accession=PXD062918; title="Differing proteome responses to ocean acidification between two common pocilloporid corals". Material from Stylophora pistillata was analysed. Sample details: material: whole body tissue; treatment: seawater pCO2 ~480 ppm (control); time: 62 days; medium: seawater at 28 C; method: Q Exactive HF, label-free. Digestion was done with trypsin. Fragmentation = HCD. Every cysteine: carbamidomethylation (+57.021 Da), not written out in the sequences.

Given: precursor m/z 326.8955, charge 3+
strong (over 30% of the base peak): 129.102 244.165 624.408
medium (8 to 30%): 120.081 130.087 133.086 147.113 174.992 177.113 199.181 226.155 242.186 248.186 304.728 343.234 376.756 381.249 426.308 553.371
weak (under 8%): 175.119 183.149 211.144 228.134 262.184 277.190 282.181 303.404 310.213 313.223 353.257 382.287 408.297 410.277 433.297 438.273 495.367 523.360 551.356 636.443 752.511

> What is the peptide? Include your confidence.
ILKAPIVPK (confidence 99%)

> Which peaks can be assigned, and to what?
147.113: y1
244.165: y2
343.234: y3
553.371: y5
277.190: y5(2+)
624.408: y6
376.756: y7(2+)
433.297: y8(2+)
426.308: b4
523.360: b5
262.184: b5(2+)
636.443: b6
129.102: y1-18
130.087: y1-17
226.155: y2-18
408.297: b4-18
310.213: b6-17(2+)
199.181: a2
495.367: a5
183.149: PI-28 internal
211.144: PI internal
242.186: LK internal
282.181: API internal
313.223: LKA internal
381.249: APIV internal
410.277: LKAP internal

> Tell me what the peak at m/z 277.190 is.
It is y5(2+) at m/z 277.190: the last 5 residues (PIVPK), charge 2+.

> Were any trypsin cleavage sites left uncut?
1 (after K3).

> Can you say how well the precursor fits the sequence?
A theoretical m/z of 326.8952 puts the error at +1.0 ppm.